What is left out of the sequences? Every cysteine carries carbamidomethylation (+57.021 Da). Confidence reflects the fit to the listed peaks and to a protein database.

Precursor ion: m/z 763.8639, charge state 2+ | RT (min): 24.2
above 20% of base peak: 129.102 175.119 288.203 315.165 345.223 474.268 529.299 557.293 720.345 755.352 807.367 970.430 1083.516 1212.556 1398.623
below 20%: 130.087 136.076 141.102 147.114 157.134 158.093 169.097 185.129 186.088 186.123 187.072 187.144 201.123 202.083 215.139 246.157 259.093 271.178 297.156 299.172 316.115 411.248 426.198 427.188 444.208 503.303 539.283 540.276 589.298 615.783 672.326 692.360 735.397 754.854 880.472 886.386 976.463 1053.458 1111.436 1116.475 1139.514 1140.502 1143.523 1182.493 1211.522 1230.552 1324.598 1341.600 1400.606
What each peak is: 970.430: y8; 288.203: y2; 1398.623: y12; 474.268: y4; 807.367: y7; 175.119: y1; 1083.516: y9; 315.165: b3; 557.293: b5; 529.299: a5; 1212.556: y10; 345.223: y3; 755.352: precursor-NH3 2+; 1053.458: b9; 754.854: precursor-H2O 2+; 186.123: b2; 1341.600: y11; 136.076: Imm-Y; 444.208: b4; 297.156: b3-H2O; 426.198: b4-H2O; 1182.493: b10; 539.283: b5-H2O; 316.115: GEE internal; 427.188: b4-NH3; 169.097: b2-NH3; 259.093: EE internal; 589.298: y5; 158.093: y1-NH3; 187.072: GE internal; 271.178: y2-NH3
Assignment: KGEEIYSMDEGIR (near certain)
Modified residues: none; Molecular formula: C64H103N17O24S; Theoretical neutral mass: 1525.7083 Da; Error: +3.3 ppm; Explained intensity: 72%; Protein match: Importin-9 (IPO9, Q96P70); Residues: 884-896; Protein's organism: Homo sapiens; Measured neutral mass: 1525.713 Da; Order taken from the database: S7-M8

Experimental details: This one is from Homo sapiens. Experimental condition: run type: fraction series; strain: Hep3B; material: cells; health: hepatocellular carcinoma; method: Q Exactive, data-dependent LC-MS/MS; fraction: fraction 18. Fragmented using HCD.